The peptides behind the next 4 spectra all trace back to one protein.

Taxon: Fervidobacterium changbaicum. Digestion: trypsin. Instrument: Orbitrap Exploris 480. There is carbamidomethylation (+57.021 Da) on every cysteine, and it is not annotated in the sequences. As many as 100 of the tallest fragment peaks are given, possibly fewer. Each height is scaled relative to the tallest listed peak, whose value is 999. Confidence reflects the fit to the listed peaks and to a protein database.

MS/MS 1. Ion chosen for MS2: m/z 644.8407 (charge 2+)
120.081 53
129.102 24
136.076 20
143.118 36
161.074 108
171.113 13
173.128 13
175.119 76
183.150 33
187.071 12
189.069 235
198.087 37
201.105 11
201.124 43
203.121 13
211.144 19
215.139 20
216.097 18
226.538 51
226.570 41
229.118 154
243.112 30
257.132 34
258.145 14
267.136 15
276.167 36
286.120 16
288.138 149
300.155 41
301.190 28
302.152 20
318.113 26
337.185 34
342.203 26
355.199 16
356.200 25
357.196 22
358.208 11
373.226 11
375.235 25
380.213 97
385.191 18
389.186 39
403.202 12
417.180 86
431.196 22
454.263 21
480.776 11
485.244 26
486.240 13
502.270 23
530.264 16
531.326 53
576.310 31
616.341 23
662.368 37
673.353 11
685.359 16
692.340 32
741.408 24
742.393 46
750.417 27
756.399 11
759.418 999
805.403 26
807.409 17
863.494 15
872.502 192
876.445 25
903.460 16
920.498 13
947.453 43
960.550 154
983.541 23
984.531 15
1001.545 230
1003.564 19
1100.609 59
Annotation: 161.074 = a2+; 173.128 = int. VT-CO; 175.119 = y1+; 183.150 = int. LP-CO; 189.069 = b2+; 201.124 = int. VT; 211.144 = int. LP; 229.118 = int. VE; 258.145 = int. GVT; 286.120 = int. PMG; 288.138 = b3+; 342.203 = int. VEL; 358.208 = y3-NH3+; 375.235 = y3+; 380.213 = y7++; 385.191 = int. PMGV; 389.186 = a4+; 417.180 = b4+; 486.240 = int. PMGVT; 502.270 = a5+; 530.264 = b5+; 531.326 = y5+; 662.368 = y6+; 741.408 = y7-H2O+; 742.393 = y7-NH3+; 759.418 = y7+; 872.502 = y8+; 983.541 = y9-H2O+; 1001.545 = y9+; 1100.609 = y10+
Sequence: GMVELPMGVTVR, probability 0.99

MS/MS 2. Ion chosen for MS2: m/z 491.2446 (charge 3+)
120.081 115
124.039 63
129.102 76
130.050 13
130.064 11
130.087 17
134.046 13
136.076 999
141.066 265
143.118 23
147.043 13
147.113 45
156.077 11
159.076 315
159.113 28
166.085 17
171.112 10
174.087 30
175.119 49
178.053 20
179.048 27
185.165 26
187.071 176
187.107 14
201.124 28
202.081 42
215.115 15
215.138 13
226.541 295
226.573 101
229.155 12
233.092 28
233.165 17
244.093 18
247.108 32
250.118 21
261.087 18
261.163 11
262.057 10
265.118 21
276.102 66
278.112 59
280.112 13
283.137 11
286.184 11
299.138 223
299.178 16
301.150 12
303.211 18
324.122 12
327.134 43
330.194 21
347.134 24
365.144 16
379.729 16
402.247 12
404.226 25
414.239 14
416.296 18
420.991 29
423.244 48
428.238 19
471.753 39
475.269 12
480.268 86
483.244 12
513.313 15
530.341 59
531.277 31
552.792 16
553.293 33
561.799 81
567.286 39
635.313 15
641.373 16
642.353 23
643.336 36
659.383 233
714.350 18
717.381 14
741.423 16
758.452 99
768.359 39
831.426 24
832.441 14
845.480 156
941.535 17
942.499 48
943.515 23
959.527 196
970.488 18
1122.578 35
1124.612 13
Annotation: 129.102 = y1-H2O+; 130.087 = y1-NH3+; 136.076 = imm(Y); 147.113 = y1+; 159.076 = a2+; 159.113 = int. SV-CO; 174.087 = int. NS-CO; 187.071 = b2+; 187.107 = int. SV; 202.081 = int. NS; 244.093 = int. EN; 250.118 = int. YN-CO; 278.112 = int. YN; 283.137 = int. NSV-H2O; 286.184 = y2-NH3+; 299.138 = int. YY-CO; 301.150 = int. NSV; 303.211 = y2+; 327.134 = int. YY; 330.194 = y5++; 347.134 = int. YNS-H2O; 365.144 = int. YNS; 379.729 = y6++; 414.239 = y7-H2O++; 416.296 = y3+; 423.244 = y7++; 471.753 = y8-NH3++; 480.268 = y8++; 513.313 = y4-NH3+; 530.341 = y4+; 552.792 = y9-H2O++; 553.293 = y9-NH3++; 561.799 = y9++; 641.373 = y5-H2O+; 642.353 = y5-NH3+; 643.336 = y10++; 659.383 = y5+; 741.423 = y6-NH3+; 758.452 = y6+; 845.480 = y7+; 942.499 = y8-NH3+; 959.527 = y8+; 1122.578 = y9+
Sequence: GEYYNSVENLRK, probability 0.99

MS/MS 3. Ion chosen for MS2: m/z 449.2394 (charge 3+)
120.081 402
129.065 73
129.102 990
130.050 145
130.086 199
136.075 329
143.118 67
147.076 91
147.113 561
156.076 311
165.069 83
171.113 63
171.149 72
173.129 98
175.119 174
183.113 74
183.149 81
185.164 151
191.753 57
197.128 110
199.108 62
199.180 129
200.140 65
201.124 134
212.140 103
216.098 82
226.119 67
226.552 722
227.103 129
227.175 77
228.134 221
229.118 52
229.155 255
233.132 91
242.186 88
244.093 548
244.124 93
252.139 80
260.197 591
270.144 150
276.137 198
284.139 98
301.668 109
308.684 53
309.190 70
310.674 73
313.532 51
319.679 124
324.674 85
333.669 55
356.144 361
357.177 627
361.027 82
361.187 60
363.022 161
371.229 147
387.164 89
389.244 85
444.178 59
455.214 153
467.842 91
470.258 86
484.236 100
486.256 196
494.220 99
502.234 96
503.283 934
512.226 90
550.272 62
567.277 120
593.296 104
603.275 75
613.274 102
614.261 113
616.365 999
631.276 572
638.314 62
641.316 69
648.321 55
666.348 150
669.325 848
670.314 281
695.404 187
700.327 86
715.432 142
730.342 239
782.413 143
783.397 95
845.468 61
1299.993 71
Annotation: 129.102 = y1-H2O+; 130.086 = y1-NH3+; 147.113 = y1+; 212.140 = b2-CH4SO+; 242.186 = y2-H2O+; 260.197 = y2+; 276.137 = b2+; 308.684 = y5++; 309.190 = b3-CH4SO+; 356.144 = int. PEE; 357.177 = int. INE; 371.229 = y3-H2O+; 455.214 = int. PEEV; 470.258 = int. INEI; 484.236 = int. KPEE; 486.256 = y4-NH3+; 502.234 = b4+; 503.283 = y4+; 567.277 = b5-CH4SO+; 603.275 = a5+; 616.365 = y5+; 631.276 = b5+; 666.348 = b6-CH4SO+; 715.432 = y6+; 730.342 = b6+
Sequence: M(+15.99)KPEEVINEIK, probability 0.99

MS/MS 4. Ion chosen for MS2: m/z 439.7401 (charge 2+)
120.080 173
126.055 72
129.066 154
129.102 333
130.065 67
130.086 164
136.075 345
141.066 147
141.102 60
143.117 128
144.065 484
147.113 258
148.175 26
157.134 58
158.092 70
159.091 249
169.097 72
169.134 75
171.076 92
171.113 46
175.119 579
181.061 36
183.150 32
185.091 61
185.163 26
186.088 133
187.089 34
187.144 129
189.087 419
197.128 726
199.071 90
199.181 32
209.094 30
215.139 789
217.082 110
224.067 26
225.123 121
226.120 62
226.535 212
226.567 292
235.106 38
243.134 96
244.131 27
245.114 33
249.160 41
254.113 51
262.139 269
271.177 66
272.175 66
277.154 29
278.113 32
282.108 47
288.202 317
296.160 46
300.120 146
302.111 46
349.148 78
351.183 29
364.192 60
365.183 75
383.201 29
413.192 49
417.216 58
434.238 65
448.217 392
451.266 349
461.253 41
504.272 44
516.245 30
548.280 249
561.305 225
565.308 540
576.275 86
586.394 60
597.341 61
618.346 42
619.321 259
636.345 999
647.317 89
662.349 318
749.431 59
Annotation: 136.075 = imm(Y); 158.092 = y1-NH3+; 175.119 = y1+; 215.139 = a2+; 225.123 = b2-H2O+; 243.134 = b2+; 271.177 = y2-NH3+; 288.202 = y2+; 296.160 = b3-H2O+; 349.148 = int. ANY; 434.238 = y3-NH3+; 451.266 = y3+; 548.280 = y4-NH3+; 565.308 = y4+; 619.321 = y5-NH3+; 636.345 = y5+; 749.431 = y6+
Sequence: ELANYLR, probability 0.99

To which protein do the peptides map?
NADH-quinone oxidoreductase subunit NuoF (CBS1_03025, A0ABX5QR58).

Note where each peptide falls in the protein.
ELANYLR (21-27), MKPEEVINEIK (140-150), GEYYNSVENLRK (228-239), GMVELPMGVTVR (354-365).

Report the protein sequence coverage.
42 of 537 residues, which is 8%.